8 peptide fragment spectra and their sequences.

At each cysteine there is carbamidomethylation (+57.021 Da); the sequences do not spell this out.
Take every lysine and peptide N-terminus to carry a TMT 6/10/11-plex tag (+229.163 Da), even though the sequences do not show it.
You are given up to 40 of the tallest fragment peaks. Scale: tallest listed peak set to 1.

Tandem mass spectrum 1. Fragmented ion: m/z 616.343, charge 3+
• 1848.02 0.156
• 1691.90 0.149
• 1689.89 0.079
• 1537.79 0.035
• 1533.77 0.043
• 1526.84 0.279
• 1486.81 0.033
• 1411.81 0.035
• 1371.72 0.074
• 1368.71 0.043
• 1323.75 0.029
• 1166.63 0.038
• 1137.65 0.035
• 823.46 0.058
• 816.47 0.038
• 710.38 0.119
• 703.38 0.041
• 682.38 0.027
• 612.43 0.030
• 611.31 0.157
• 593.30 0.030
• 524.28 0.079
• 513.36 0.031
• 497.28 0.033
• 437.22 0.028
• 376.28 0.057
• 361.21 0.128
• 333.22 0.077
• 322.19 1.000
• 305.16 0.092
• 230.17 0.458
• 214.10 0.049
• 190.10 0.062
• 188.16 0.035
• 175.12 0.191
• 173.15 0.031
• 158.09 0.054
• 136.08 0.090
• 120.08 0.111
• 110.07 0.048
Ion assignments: y1 = 175.12; y2 = 322.19; y3 = 437.22; y7 = 1137.65; y9 = 1323.75; y10 = 1486.81; b1 = 361.21; b2 = 524.28; b3 = 611.31; b4 = 710.38; b5 = 823.46; y1-NH3 = 158.09; y2-NH3 = 305.16; b3-H2O = 593.30; a1 = 333.22; a4 = 682.38; internal TKED = 703.38; imm F = 120.08; imm Y = 136.08; tag ion = 230.17
Sequence: MYSVLTKEDFR
Posterior probability: 0.99
Runners-up: none
Matched intensity: 68% | Neutral mass: 1846.007 Da | Order not fixed by the main ion series: T6-E8

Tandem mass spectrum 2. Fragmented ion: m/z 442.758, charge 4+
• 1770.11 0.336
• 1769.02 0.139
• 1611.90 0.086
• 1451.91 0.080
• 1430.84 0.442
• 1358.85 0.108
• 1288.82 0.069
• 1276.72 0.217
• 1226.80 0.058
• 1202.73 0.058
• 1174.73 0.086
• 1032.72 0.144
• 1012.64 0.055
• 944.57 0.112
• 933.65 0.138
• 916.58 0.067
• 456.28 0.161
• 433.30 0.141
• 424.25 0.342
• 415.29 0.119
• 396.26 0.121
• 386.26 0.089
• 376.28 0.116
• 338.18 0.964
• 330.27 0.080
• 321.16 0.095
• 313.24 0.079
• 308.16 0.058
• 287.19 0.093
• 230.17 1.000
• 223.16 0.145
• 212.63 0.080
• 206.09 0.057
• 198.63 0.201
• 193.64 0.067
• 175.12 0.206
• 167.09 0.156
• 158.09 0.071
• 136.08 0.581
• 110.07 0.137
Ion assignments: y1 = 175.12; y2 = 338.18; b1^2+ = 193.64; b7 = 1202.73; b9 = 1430.84; y1-NH3 = 158.09; y2-NH3 = 321.16; b2-NH3 = 456.28; a7 = 1174.73; imm Y = 136.08; tag ion = 230.17
Sequence: RSPTKSSLDYR
Posterior probability: 0.90
Runners-up: none
Matched intensity: 51% | Neutral mass: 1767.003 Da | Order not fixed by the main ion series: S2-S7, L8-D9

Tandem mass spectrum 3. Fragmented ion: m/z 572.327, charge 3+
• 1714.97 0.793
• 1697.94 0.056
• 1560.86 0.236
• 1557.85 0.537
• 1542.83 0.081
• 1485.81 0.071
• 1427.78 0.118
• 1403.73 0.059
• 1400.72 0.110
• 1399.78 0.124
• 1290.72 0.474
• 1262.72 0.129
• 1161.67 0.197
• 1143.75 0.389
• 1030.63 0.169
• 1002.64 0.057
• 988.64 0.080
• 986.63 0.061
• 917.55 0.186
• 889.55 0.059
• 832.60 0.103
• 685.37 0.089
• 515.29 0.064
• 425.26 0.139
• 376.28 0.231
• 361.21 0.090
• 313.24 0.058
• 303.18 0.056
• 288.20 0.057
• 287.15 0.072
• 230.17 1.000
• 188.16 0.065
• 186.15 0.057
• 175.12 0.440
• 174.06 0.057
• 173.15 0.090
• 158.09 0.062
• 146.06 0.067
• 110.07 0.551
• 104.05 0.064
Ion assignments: y1 = 175.12; y2 = 288.20; y3 = 425.26; b4 = 917.55; b5 = 1030.63; b6 = 1161.67; b7 = 1290.72; b8 = 1427.78; y1-NH3 = 158.09; a4 = 889.55; a5 = 1002.64; a7 = 1262.72; a8 = 1399.78; p = 1714.97; imm M = 104.05; imm H = 110.07; tag ion = 230.17
Sequence: SNKEIMEHIR
Posterior probability: 0.99
Runners-up: none
Matched intensity: 62% | Neutral mass: 1713.959 Da | Order not fixed by the main ion series: S1-E4

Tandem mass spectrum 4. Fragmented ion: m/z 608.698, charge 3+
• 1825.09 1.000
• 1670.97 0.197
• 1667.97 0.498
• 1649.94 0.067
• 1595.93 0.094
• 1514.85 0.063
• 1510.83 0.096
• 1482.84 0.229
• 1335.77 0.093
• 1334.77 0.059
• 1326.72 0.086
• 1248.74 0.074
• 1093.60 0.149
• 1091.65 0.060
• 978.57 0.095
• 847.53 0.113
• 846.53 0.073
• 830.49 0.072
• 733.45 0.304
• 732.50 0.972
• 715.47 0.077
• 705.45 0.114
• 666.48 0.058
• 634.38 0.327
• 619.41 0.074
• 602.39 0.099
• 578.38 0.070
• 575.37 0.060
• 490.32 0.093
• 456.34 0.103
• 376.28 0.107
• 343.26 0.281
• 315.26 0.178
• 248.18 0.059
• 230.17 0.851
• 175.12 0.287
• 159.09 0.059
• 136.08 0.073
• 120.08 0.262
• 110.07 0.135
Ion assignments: y1 = 175.12; y3 = 619.41; y4 = 732.50; y6 = 978.57; y7 = 1091.65; y10 = 1334.77; b1 = 343.26; b2 = 490.32; b4 = 634.38; b5 = 733.45; b6 = 846.53; y3-NH3 = 602.39; y4-NH3 = 715.47; y5-NH3 = 830.49; a1 = 315.26; a5 = 705.45; imm F = 120.08; tag ion = 230.17; y10 iso1 = 1335.77
Sequence: LFSGVLMDLSKR
Posterior probability: 0.99
Runners-up: none
Matched intensity: 56% | Neutral mass: 1823.072 Da | Order not fixed by the main ion series: S3-G4, M7-D8, S10-K11

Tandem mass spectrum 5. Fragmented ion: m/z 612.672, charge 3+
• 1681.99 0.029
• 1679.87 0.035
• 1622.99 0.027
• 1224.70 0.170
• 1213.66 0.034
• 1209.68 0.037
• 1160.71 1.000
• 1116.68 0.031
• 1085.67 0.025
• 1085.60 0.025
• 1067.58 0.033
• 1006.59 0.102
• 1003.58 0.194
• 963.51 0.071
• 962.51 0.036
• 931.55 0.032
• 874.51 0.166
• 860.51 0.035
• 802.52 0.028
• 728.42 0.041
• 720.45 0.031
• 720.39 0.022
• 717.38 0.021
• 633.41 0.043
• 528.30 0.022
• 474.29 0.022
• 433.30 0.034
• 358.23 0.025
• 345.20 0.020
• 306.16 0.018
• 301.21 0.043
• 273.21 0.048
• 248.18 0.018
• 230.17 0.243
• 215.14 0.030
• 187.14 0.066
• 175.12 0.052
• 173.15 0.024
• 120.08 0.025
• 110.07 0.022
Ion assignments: y1 = 175.12; y8 = 962.51; b1 = 345.20; b4 = 874.51; b6 = 1085.60; b7 = 1213.66; imm F = 120.08; tag ion = 230.17
Sequence: DGKDPNQFTISR
Posterior probability: 0.90
Runners-up: none
Matched intensity: 20% | Neutral mass: 1834.994 Da | Order not fixed by the main ion series: G2-D4, P5-N6, F8-S11

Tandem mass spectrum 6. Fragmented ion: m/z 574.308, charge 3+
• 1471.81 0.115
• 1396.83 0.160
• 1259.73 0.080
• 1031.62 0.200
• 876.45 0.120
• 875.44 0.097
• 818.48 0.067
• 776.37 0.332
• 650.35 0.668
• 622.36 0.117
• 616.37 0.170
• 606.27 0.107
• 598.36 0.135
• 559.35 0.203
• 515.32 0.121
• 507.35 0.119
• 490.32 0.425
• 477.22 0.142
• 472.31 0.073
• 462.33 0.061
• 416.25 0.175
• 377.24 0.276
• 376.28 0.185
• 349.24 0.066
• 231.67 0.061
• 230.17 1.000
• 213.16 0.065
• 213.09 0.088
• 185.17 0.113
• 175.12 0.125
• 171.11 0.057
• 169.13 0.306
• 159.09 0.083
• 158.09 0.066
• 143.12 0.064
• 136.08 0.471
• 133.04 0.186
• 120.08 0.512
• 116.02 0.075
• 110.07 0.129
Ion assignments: y1 = 175.12; y4 = 477.22; y5 = 606.27; y7 = 776.37; y8 = 875.44; b1 = 377.24; b2 = 490.32; b3 = 650.35; y1-NH3 = 158.09; b2-H2O = 472.31; a1 = 349.24; a2 = 462.33; a3 = 622.36; internal GL-CO = 143.12; internal GL = 171.11; imm F = 120.08; imm C(cam) = 133.04; tag ion = 230.17
Sequence: FICPVVGLEMNGR
Posterior probability: 0.99
Runners-up: none
Matched intensity: 57% | Neutral mass: 1719.902 Da | Order not fixed by the main ion series: P4-V5, G7-L8, M10-G12

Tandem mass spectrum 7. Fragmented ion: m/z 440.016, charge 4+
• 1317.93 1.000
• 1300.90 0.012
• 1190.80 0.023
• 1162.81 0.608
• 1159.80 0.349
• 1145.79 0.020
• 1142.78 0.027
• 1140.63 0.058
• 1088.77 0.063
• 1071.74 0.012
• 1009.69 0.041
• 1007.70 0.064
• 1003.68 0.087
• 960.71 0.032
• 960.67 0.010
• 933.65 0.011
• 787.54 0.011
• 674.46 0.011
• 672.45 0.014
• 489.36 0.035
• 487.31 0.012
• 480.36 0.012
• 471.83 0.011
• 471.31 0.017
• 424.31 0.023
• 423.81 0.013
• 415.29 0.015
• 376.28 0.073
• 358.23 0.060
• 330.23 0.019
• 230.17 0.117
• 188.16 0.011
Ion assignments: y1 = 376.28; b2 = 674.46; b6 = 1140.63; y2-NH3 = 487.31; tag ion = 230.17
Sequence: KSYTSDLQK
Posterior probability: 0.90
Runners-up: none
Matched intensity: 9% | Neutral mass: 1756.035 Da | Order not fixed by the main ion series: K1-S2, Y3-D6, L7-Q8

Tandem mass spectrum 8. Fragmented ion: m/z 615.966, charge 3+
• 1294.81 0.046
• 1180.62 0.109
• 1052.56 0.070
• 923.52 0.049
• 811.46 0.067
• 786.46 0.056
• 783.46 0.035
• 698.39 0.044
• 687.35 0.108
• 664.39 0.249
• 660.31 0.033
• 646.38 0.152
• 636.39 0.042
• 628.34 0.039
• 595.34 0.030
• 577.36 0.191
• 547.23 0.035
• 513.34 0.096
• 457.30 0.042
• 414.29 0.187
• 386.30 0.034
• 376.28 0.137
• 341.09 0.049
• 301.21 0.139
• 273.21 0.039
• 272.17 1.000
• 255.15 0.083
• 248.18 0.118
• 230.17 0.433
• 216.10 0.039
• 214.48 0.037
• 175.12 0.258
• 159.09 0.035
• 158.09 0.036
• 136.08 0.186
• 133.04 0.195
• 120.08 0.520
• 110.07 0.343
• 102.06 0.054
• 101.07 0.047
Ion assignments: y1 = 175.12; y2 = 272.17; y4 = 547.23; y5 = 660.31; b1 = 301.21; b2 = 414.29; b3 = 577.36; b4 = 664.39; b5 = 811.46; y1-NH3 = 158.09; y2-NH3 = 255.15; b4-H2O = 646.38; a1 = 273.21; a2 = 386.30; a4 = 636.39; a5 = 783.46; internal SQ = 216.10; imm Q = 101.07; imm F = 120.08; imm C(cam) = 133.04; imm Y = 136.08; tag ion = 230.17
Sequence: AIYSFCSQICDPR
Posterior probability: 0.99
Runners-up: none
Matched intensity: 73% | Neutral mass: 1844.876 Da | Order not fixed by the main ion series: C6-Q8, C10-D11

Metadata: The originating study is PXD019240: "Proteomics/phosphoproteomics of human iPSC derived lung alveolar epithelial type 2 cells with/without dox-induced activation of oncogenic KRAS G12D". Sample: Homo sapiens. Digestion protease: trypsin. Note that the instrument was Q Exactive HF-X. Fragment m/z values are singly charged equivalents where a charge could be assigned, and as recorded otherwise.